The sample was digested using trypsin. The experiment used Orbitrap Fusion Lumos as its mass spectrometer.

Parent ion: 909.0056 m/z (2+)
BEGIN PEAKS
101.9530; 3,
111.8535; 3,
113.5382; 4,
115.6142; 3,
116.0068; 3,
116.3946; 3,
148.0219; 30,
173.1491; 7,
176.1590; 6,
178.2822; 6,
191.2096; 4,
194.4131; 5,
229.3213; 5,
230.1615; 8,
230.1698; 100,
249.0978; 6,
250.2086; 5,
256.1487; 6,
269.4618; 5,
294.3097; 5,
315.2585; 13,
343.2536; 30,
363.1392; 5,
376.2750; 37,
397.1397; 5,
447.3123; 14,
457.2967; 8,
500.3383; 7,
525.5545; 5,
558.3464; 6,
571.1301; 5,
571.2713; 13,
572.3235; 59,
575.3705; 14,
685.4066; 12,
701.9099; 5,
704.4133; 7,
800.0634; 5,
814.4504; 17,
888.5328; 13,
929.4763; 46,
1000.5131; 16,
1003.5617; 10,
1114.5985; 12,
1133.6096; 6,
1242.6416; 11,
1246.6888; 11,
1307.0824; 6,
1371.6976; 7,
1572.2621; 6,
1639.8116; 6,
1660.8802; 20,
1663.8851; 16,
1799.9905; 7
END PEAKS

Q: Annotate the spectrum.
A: y1 at 376.2750, y2 at 447.3123, y3 at 575.3705, y4 at 704.4133, y6 at 888.5328, y7 at 1003.5617, b1 at 343.2536, b2 at 457.2967, b3 at 572.3235, b4 at 685.4066, b5 at 814.4504, b6 at 929.4763, b7 at 1000.5131, b9 at 1242.6416, y3-NH3 at 558.3464, y8-H2O at 1114.5985, a1 at 315.2585, intact tag at 230.1698

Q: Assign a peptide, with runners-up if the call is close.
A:
#1 (tmt)-LNDLEDALQ(deam)QAK(tmt) - 0.99

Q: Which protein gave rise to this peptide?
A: Keratin, type II cytoskeletal 1 (KRT1, P04264, Homo sapiens), residues 444 to 455.